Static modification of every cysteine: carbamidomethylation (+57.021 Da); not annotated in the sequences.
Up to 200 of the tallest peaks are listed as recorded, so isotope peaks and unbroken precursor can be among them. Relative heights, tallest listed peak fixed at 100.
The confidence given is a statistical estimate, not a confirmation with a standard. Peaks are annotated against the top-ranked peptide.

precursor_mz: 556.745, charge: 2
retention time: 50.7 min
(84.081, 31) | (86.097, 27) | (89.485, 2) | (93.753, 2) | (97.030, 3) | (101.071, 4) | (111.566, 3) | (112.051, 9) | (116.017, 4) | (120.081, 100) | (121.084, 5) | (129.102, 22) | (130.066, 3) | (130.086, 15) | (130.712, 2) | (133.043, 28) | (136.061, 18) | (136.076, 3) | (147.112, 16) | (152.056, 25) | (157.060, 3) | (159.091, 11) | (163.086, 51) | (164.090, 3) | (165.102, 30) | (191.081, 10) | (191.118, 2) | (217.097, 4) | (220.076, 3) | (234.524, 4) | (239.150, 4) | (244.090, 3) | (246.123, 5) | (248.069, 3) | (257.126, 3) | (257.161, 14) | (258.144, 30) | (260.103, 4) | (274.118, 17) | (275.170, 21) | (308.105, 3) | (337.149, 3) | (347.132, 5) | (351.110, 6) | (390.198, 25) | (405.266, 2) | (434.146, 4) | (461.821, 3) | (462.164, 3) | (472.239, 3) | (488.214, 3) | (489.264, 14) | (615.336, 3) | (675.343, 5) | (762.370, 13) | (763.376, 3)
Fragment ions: y1 +K (147.11); y2 +Q (275.17); y3 +D (390.20); y4 +V (489.26); y5 +W (675.34); y6 +S (762.37); b1 +(carb)-F (191.08); b2 +C (351.11); y1-H2O (129.10); y1-NH3 (130.09); y2-H2O (257.16); y2-NH3 (258.14); y4-NH3 (472.24); a1 (163.09); internal CS-CO (220.08); internal DQ (244.09); internal SW-CO (246.12); internal CS (248.07); internal SW (274.12); internal CSW (434.15); internal SWVD (488.21); immonium K-NH3 (84.08); immonium Q (101.07); immonium F (120.08); immonium C(cam) (133.04); immonium W (159.09); immonium F 13C (121.08); a1 13C (164.09); y6 13C (763.38)
Call: (carb)-FCSWVDQK [99%]
Modified residues: carbamylation on the N-terminus
Theoretical neutral mass: 1111.4757 Da
Matched intensity: 73%
Bonds covered: 7 of 7
Taxon: Homo sapiens
Precursor neutral mass: 1111.475 Da

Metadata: The sample analysed here came from Homo sapiens. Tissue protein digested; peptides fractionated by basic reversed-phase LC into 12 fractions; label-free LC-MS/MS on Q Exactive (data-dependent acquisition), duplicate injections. Sample details: material: lung tissue; clinical group: adjacent non-tumor lung; method: label-free LC-MS/MS, Q Exactive, basic reversed-phase fractionation; fraction: bRPLC fraction 05. Peptides were produced with trypsin as the protease. The experiment used HCD for fragmentation.